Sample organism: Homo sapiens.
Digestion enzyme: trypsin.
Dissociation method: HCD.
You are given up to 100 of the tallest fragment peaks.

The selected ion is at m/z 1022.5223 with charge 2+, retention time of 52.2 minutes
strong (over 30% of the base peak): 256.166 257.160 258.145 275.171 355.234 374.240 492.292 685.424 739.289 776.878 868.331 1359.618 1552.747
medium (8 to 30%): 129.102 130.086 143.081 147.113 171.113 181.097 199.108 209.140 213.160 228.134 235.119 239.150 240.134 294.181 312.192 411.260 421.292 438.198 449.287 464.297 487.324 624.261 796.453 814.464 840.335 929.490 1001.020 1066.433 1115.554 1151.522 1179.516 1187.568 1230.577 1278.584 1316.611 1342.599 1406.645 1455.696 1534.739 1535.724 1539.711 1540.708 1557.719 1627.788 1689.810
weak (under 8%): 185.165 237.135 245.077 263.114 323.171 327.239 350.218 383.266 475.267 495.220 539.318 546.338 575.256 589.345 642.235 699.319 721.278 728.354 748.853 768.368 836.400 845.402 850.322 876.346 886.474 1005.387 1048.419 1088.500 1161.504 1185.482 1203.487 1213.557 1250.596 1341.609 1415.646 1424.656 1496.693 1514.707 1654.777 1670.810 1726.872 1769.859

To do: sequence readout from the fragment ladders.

With a charge of 2+, the precursor at m/z 1022.5223 amounts to 2043.030 Da as a neutral molecule.

y fragments, read from the C-terminus, starting with one water and one proton (19.018):
y1 147.113: +128.095 = K
y2 275.171: +128.058 = Q
y3 374.240: +99.069 = V
y4 487.324: +113.084 = L/I
y6 685.424: +198.100 = a gap that could be P + T
y 1455.696: +770.272 = residues not identified by this step
y 1552.747: +97.051 = P
y 1689.810: +137.063 = H
Mass difference, last y ion to MH+: 354.23 = residues not identified by this step

The b series is read from the N-terminus and starts from a proton (1.007):
b 143.081: +142.074 = possibly A + A
b 256.166: +113.085 = L/I
b 355.234: +99.068 = V
b 492.292: +137.058 = H
b 589.345: +97.053 = P
b 814.464: +225.119 = a gap that could be P + Q
b 929.490: +115.026 = D
b 1115.554: +186.064 = a gap that could be W, or A + D, or E + G
b 1230.577: +115.023 = D
b 1359.618: +129.041 = E
b 1557.719: +198.101 = a gap that could be P + T
b 1670.810: +113.091 = L/I
b 1769.859: +99.049 = V
Between the last b ion and the whole peptide (MH+ - H2O): 256.17 = a gap that could be K + Q

Together the steps give (142.074 Da)LVHP(225.119 Da)D(186.064 Da)DE(198.101 Da)LVQK, with each open stretch written as its mass. Any L could be I.

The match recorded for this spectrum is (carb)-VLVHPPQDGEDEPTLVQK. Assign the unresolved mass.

- (carb)-V: calculated 142.074, observed 142.074
- PQ: calculated 225.111, observed 225.119
- GE: calculated 186.064, observed 186.064
- PT: calculated 198.100, observed 198.101
Calculated mass 2043.027 Da; observed 2043.030 Da.

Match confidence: firm, 99%
Assignments: {"129.102": "y1-H2O+", "130.086": "y1-NH3+", "143.081": "b1+", "147.113": "y1+", "171.113": "int PT-CO", "181.097": "int PT-H2O", "185.165": "int LV-CO", "199.108": "int PT", "209.140": "int VH-CO", "213.160": "int LV", "228.134": "int VQ", "235.119": "int HP", "237.135": "int VH", "245.077": "int ED", "256.166": "b2+", "257.160": "y2-H2O+", "258.145": "y2-NH3+", "275.171": "y2+", "294.181": "int PTL-H2O", "312.192": "int PTL", "323.171": "int PPQ", "327.239": "a3+", "350.218": "int LVH", "355.234": "b3+", "374.240": "y3+", "411.260": "int PTLV", "438.198": "int PPQD", "464.297": "a4+", "487.324": "y4+", "492.292": "b4+", "495.220": "int PPQDG", "539.318": "int PTLVQ", "589.345": "b5+", "624.261": "int PPQDGE", "642.235": "int PQDGED", "685.424": "y6+", "728.354": "y13++", "768.368": "y14-NH3++", "776.878": "y14++", "796.453": "b7-H2O+", "814.464": "b7+", "836.400": "y15-H2O++", "845.402": "y15++", "929.490": "b8+", "1115.554": "b10+", "1213.557": "b11-NH3+", "1230.577": "b11+", "1341.609": "b12-H2O+", "1342.599": "b12-NH3+", "1359.618": "b12+", "1455.696": "y13+", "1534.739": "y14-H2O+", "1535.724": "y14-NH3+", "1539.711": "b14-H2O+", "1540.708": "b14-H2O+ 13C", "1552.747": "y14+", "1557.719": "b14+", "1670.810": "b15+", "1689.810": "y15+", "1769.859": "b16+"}